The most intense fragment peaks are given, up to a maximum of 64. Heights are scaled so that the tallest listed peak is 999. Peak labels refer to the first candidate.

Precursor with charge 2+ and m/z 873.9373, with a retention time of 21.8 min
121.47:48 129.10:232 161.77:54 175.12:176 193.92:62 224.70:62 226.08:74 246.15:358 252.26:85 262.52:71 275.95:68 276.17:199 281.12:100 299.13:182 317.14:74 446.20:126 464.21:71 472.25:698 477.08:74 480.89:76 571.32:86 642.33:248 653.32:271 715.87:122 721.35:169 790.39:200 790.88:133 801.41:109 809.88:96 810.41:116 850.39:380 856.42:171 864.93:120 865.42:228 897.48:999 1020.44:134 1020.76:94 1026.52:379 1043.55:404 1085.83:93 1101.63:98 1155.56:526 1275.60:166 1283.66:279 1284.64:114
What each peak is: 175.12 = y1+ +R, 246.15 = y2+ +A, 472.25 = y4+ +PE, 571.32 = y5+ +V, 897.48 = y8+ +PQT, 1026.52 = y9+ +E, 1155.56 = y10+ +E, 1283.66 = y11+ +K, 642.33 = y11++, 715.87 = y12++ +F, 317.14 = b4+, 464.21 = b5+ +F, 721.35 = b7+ +KE, 850.39 = b8+ +E, 1275.60 = b12+, 299.13 = b4-H2O+, 446.20 = b5-H2O+, 864.93 = precursor-H2O++, 865.42 = precursor-NH3++, 276.17 = internal FK
Rank 1: GASTFKEEPQTVPEAR
Assignment confidence: secure, 99%
Mass error: +0.9 ppm
Matched intensity: 65%
Backbone bonds with an ion: 9 of 15
Protein match: Transcription factor JunB (JUNB, P17275)
Protein's organism: Homo sapiens
Neutral mass: 1745.860 Da

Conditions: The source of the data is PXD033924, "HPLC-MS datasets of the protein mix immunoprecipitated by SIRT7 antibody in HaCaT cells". Derived from Homo sapiens. The sample: strain: HaCaT; material: keratinocyte cell lysate; medium: DMEM with 10% fetal bovine serum. Proteins were digested with trypsin. Instrument and fragmentation method: Orbitrap Fusion, HCD.